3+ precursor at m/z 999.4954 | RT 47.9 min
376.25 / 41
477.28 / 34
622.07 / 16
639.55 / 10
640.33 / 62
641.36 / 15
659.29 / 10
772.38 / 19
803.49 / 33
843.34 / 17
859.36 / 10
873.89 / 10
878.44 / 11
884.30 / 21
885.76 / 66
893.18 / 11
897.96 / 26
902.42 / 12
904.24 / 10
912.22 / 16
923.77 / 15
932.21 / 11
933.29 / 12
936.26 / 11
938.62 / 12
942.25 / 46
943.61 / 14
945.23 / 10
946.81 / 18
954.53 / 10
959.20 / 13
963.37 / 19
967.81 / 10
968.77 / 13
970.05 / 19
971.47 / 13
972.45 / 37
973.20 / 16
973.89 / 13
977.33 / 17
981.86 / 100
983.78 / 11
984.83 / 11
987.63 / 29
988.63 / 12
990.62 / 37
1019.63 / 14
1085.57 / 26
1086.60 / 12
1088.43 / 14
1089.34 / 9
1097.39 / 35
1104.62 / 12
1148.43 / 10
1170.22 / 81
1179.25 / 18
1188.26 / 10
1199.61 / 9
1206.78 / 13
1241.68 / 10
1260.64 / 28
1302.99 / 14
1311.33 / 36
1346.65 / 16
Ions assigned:
  640.33 y3+
  376.25 y1+
  972.45 b7+
  1311.33 b20++
  1097.39 b17++
  477.28 y2+
  1260.64 b19++
  1085.57 b8+
  772.38 b5+
  1179.25 b18++
  1346.65 b10+
  1088.43 b17-H2O++
  1086.60 b8+ 13C
  659.29 b4+
  1148.43 y7+
  1199.61 b9+
Peptide matches:
  (tmt)-TSQLLAELNFEEDEEDTYYTK(tmt) (0.99)
Formula: C127[13C]8H204N26[15N]2O48 | Intensity explained: 30%

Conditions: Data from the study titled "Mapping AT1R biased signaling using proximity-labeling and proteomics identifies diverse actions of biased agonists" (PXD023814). The sample derives from Homo sapiens. Recorded for this sample: material: cells (streptavidin-enriched proximity-labeled proteins); genotype: doxycycline-inducible AT1R-APEX overexpression; extract: biotin-streptavidin enrichment; method: TMT multiplexed labeling, Orbitrap. For digestion, trypsin was used. Peptide fragmentation: CID. Low-resolution MS/MS; allow 0.5 m/z on fragment masses.